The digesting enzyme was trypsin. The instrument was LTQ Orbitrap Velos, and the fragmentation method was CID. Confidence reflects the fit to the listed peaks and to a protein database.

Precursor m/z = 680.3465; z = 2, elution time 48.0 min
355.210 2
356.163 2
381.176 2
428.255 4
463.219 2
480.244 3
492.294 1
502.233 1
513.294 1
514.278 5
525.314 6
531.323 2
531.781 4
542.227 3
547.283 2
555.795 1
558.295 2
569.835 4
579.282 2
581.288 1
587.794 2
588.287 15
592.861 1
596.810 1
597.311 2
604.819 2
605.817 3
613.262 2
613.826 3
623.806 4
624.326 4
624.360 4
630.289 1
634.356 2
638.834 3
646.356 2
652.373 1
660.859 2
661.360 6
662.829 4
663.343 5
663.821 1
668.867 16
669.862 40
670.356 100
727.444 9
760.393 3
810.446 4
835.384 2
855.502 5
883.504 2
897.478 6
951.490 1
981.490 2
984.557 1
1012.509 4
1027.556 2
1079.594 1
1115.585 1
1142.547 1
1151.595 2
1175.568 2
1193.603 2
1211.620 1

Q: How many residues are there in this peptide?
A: Length: 13 residues.

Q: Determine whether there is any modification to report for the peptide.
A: The answer is yes: deamidation on Q7.

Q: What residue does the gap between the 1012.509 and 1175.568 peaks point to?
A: Gap 163.059: tyrosine (Y), residue mass 163.063.

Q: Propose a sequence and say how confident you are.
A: IAYDSGQ[Deamidated]VGLHAK
Conf.: good, 95%
Runners-up: none close

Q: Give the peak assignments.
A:
355.210,y3
525.314,y5
810.446,y8
897.478,y9
1012.509,y10
1175.568,y11
588.287,y11^2+
623.806,y12^2+
463.219,b4
835.384,b8
1142.547,b11
579.282,y11-18^2+